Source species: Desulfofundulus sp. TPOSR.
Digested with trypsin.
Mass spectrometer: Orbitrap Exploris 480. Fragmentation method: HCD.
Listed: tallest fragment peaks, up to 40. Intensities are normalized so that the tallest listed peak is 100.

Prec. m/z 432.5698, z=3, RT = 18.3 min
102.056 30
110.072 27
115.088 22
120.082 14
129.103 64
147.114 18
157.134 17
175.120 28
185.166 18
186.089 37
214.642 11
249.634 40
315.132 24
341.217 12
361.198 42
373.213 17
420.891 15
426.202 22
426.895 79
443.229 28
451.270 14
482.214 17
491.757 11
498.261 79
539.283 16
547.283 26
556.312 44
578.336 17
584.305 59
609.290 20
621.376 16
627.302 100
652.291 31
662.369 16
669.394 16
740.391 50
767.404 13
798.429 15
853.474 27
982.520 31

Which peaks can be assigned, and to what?
* 102.06 = imm E
* 110.07 = imm H
* 175.12 = y1
* 186.09 = int GQ
* 249.63 = y3^2+
* 315.13 = int GQE
* 361.20 = y2
* 426.20 = b4-17
* 426.90 = precursor-17^3+
* 443.23 = b4
* 491.76 = y7^2+
* 498.26 = y3
* 539.28 = b5-17
* 547.28 = y8-17^2+
* 556.31 = b5
* 584.31 = y9^2+
* 609.29 = y4-18
* 627.30 = y4
* 669.39 = b6
* 740.39 = y5
* 798.43 = b7
* 853.47 = y6
* 982.52 = y7

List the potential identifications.
KGQELLEHWR [secure]

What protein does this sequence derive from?
Type III pantothenate kinase (coaX, A0A1M6JX74, Desulfofundulus thermosubterraneus), residues 18 to 27.

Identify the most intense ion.
m/z 627.302 is due to y4, that is, the last 4 residues (EHWR), charge 1+.

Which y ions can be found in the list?
y1, y2, y3, y4, y5, y6, y7 and y9.

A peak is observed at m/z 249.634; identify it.
The m/z 249.634 peak is y3^2+, meaning the last 3 residues (HWR), charge 2+.